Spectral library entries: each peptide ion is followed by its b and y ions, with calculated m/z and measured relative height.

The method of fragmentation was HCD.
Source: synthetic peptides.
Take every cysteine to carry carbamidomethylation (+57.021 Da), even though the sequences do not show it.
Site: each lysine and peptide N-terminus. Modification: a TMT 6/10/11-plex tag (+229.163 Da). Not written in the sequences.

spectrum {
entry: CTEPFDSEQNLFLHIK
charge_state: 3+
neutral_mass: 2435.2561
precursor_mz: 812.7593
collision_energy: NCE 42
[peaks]
313.71 / 20% "y3^2"
370.26 / 2% "y4^2"
376.28 / 85% "y1"
390.20 / 15% "b1"
489.36 / 67% "y2"
491.25 / 16% "b2"
620.29 / 100% "b3"
626.42 / 44% "y3"
717.34 / 5% "b4"
729.42 / 4% "y10^2"
739.50 / 15% "y4"
864.41 / 16% "b5"
886.57 / 10% "y5"
979.44 / 33% "b6"
999.66 / 2% "y6"
1066.47 / 9% "b7"
1113.70 / 1% "y7"
1195.51 / 10% "b8"
1323.57 / 2% "b9"
1437.62 / 3% "b10"
}

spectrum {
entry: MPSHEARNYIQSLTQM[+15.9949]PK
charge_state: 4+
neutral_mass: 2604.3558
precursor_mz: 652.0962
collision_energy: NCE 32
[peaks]
237.17 / 16% "y2^2"
310.69 / 7% "y3^2"
341.68 / 1% "b4^2"
361.21 / 6% "b1"
374.71 / 2% "y4^2"
376.28 / 17% "y1"
406.20 / 1% "b5^2"
425.24 / 1% "y5^2"
439.22 / 2% "b9^3"
473.33 / 100% "y2"
476.91 / 2% "b10^3"
519.60 / 14% "b11^3"
548.61 / 15% "b12^3"
576.79 / 1% "b8^2"
586.30 / 1% "b13^3"
619.99 / 12% "b14^3"
620.36 / 20% "y3"
658.32 / 7% "b9^2"
662.67 / 3% "b15^3"
711.69 / 5% "b16^3"
714.87 / 13% "b10^2"
748.42 / 5% "y4"
778.90 / 20% "b11^2"
822.41 / 24% "b12^2"
849.47 / 5% "y5"
878.95 / 11% "b13^2"
929.48 / 8% "b14^2"
993.51 / 5% "b15^2"
}

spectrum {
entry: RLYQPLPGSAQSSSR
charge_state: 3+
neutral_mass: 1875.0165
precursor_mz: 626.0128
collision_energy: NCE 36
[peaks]
175.12 / 4% "y1"
193.64 / 2% "b1^2"
250.18 / 1% "b2^2"
262.15 / 1% "y2"
331.71 / 5% "b3^2"
349.18 / 1% "y3"
386.27 / 1% "b1"
395.74 / 33% "b4^2"
436.22 / 3% "y4"
438.71 / 15% "y9^2"
444.27 / 59% "b5^2"
500.81 / 38% "b6^2"
549.34 / 2% "b7^2"
564.27 / 4% "y5"
577.85 / 3% "b8^2"
621.36 / 8% "b9^2"
635.31 / 4% "y6"
656.88 / 2% "b10^2"
662.42 / 4% "b3"
720.91 / 2% "b11^2"
722.34 / 6% "y7"
764.43 / 1% "b12^2"
779.36 / 16% "y8"
790.48 / 15% "b4"
876.42 / 100% "y9"
887.53 / 2% "b5"
989.50 / 4% "y10"
1000.61 / 8% "b6"
1086.55 / 7% "y11"
}

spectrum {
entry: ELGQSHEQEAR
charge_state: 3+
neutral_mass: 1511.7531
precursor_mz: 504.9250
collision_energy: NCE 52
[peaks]
175.12 / 50% "y1"
246.16 / 55% "y2"
359.21 / 100% "b1"
375.20 / 7% "y3"
385.18 / 3% "y6^2"
472.30 / 43% "b2"
503.26 / 22% "y4"
529.32 / 61% "b3"
632.30 / 25% "y5"
657.38 / 29% "b4"
744.41 / 15% "b5"
769.36 / 4% "y6"
856.39 / 3% "y7"
}

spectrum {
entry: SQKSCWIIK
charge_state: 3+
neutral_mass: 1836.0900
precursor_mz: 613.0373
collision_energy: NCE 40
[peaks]
317.20 / 21% "b1"
376.28 / 100% "y1"
401.76 / 13% "b3^2"
445.26 / 23% "b2"
489.36 / 82% "y2"
525.29 / 71% "b5^2"
602.44 / 37% "y3"
618.33 / 62% "b6^2"
674.88 / 44% "b7^2"
696.93 / 5% "y7^2"
731.42 / 13% "b8^2"
760.95 / 5% "y8^2"
788.52 / 19% "y4"
802.52 / 4% "b3"
948.55 / 14% "y5"
1035.59 / 18% "y6"
1049.58 / 17% "b5"
1235.66 / 12% "b6"
1348.74 / 7% "b7"
}

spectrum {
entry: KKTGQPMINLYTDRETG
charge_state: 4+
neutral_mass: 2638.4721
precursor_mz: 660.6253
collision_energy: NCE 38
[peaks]
177.09 / 2% "y2"
368.26 / 5% "b4^3"
410.94 / 100% "b5^3"
443.29 / 31% "b6^3"
462.23 / 20% "y4"
486.97 / 66% "b7^3"
524.67 / 16% "b8^3"
551.88 / 8% "b4^2"
562.68 / 27% "b9^3"
577.26 / 9% "y5"
587.43 / 2% "b1"
600.38 / 5% "b10^3"
615.91 / 96% "b5^2"
664.44 / 6% "b6^2"
678.31 / 41% "y6"
729.96 / 45% "b7^2"
786.50 / 13% "b8^2"
841.37 / 46% "y7"
843.52 / 27% "b9^2"
954.45 / 17% "y8"
1068.50 / 24% "y9"
1181.58 / 10% "y10"
}

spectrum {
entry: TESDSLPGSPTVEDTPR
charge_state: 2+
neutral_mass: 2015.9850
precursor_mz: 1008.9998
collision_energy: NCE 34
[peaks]
175.12 / 14% "y1"
272.17 / 19% "y2"
331.22 / 19% "b1"
373.22 / 93% "y3"
460.26 / 25% "b2"
488.25 / 20% "y4"
547.29 / 8% "b3"
662.32 / 68% "b4"
749.35 / 49% "b5"
862.44 / 77% "b6"
914.46 / 25% "y8"
959.49 / 8% "b7"
1016.51 / 8% "b8"
1058.51 / 7% "y10"
1103.54 / 21% "b9"
1155.56 / 100% "y11"
1355.68 / 42% "y13"
1644.78 / 8% "b14"
}

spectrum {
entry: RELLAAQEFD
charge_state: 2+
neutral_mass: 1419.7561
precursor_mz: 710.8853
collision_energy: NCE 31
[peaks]
134.04 / 6% "y1"
281.11 / 20% "y2"
386.27 / 3% "b1"
406.76 / 9% "b5^2"
410.16 / 2% "y3"
442.28 / 9% "b6^2"
506.31 / 38% "b7^2"
515.31 / 4% "b2"
538.21 / 1% "y4"
570.83 / 100% "b8^2"
628.40 / 3% "b3"
644.37 / 30% "b9^2"
741.48 / 6% "b4"
812.52 / 7% "b5"
883.56 / 9% "b6"
1011.61 / 9% "b7"
1140.66 / 10% "b8"
}

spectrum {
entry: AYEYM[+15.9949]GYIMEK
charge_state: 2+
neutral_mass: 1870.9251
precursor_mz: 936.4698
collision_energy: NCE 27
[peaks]
301.21 / 81% "b1"
376.28 / 100% "y1"
464.27 / 46% "b2"
505.32 / 40% "y2"
593.31 / 86% "b3"
636.36 / 59% "y3"
749.44 / 40% "y4"
756.38 / 41% "b4"
903.41 / 21% "b5"
912.51 / 20% "y5"
960.43 / 9% "b6"
969.53 / 47% "y6"
1116.56 / 17% "y7"
1123.50 / 22% "b7"
1236.58 / 15% "b8"
1279.63 / 14% "y8"
1496.66 / 9% "b10"
}

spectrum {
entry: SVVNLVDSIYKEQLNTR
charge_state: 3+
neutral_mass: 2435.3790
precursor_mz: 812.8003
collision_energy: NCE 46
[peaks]
175.12 / 32% "y1"
276.17 / 10% "y2"
317.20 / 95% "b1"
390.21 / 10% "y3"
416.27 / 84% "b2"
503.29 / 10% "y4"
515.34 / 59% "b3"
559.33 / 2% "y7^2"
629.38 / 100% "b4"
631.35 / 23% "y5"
640.86 / 3% "y8^2"
740.92 / 7% "y10^2"
742.47 / 30% "b5"
760.39 / 9% "y6"
841.53 / 6% "b6"
956.56 / 12% "b7"
961.53 / 2% "y14^2"
1043.59 / 6% "b8"
1117.65 / 4% "y7"
1156.68 / 1% "b9"
1280.72 / 5% "y8"
1319.74 / 1% "b10"
1393.80 / 1% "y9"
1480.83 / 4% "y10"
1595.86 / 2% "y11"
1694.93 / 1% "y12"
}

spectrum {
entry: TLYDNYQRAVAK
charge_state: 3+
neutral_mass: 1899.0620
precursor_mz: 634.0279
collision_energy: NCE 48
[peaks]
331.22 / 96% "b1"
376.28 / 77% "y1"
387.26 / 4% "y5^2"
444.30 / 89% "b2"
447.31 / 85% "y2"
532.82 / 3% "y7^2"
546.38 / 36% "y3"
589.85 / 17% "y8^2"
607.37 / 33% "b3"
617.42 / 40% "y4"
642.33 / 6% "b8^2"
647.36 / 4% "y9^2"
722.39 / 100% "b4"
836.44 / 41% "b5"
999.50 / 9% "b6"
1127.56 / 6% "b7"
}

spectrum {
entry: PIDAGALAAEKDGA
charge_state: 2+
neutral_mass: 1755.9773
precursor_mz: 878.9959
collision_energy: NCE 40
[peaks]
327.22 / 4% "b1"
440.31 / 24% "b2"
555.33 / 100% "b3"
619.36 / 23% "y4"
626.37 / 16% "b4"
683.39 / 30% "b5"
748.40 / 18% "y5"
754.43 / 40% "b6"
805.96 / 13% "b12^2"
819.44 / 19% "y6"
867.51 / 23% "b7"
890.48 / 18% "y7"
938.55 / 21% "b8"
1003.56 / 9% "y8"
1009.59 / 11% "b9"
1074.60 / 5% "y9"
1131.62 / 9% "y10"
1138.63 / 5% "b10"
1202.66 / 14% "y11"
1317.68 / 4% "y12"
}

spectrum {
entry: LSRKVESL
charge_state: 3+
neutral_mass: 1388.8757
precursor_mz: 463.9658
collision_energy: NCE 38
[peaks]
132.10 / 100% "y1"
219.13 / 100% "y2"
293.70 / 42% "b3^2"
343.25 / 84% "b1"
348.18 / 5% "y3"
430.29 / 42% "b2"
480.81 / 11% "y6^2"
524.32 / 68% "y7^2"
586.39 / 47% "b3"
804.50 / 16% "y5"
}